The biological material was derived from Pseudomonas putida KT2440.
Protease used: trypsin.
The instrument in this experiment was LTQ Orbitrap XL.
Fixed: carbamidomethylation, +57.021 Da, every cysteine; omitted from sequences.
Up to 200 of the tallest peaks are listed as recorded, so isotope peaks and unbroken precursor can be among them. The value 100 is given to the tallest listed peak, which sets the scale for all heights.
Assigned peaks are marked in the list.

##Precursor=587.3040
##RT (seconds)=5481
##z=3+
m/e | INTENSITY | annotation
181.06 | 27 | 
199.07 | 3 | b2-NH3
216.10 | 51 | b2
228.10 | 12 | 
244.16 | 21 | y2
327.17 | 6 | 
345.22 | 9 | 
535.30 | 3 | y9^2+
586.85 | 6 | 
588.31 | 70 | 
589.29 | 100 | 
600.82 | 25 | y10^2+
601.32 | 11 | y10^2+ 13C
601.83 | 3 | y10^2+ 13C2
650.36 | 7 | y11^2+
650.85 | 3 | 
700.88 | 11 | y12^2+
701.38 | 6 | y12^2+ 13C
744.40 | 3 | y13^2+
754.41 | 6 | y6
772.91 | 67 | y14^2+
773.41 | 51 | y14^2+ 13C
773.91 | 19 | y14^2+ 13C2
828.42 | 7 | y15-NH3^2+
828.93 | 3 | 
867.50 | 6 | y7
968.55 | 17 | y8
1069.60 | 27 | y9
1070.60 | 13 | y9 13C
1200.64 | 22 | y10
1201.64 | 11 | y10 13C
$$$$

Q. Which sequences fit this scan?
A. {"SQGSTVMTTLERPQPK": "almost certain, 99%"}

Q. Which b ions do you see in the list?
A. b2.

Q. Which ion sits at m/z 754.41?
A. The ion y6 accounts for m/z 754.41: the last 6 residues (ERPQPK), charge 1+.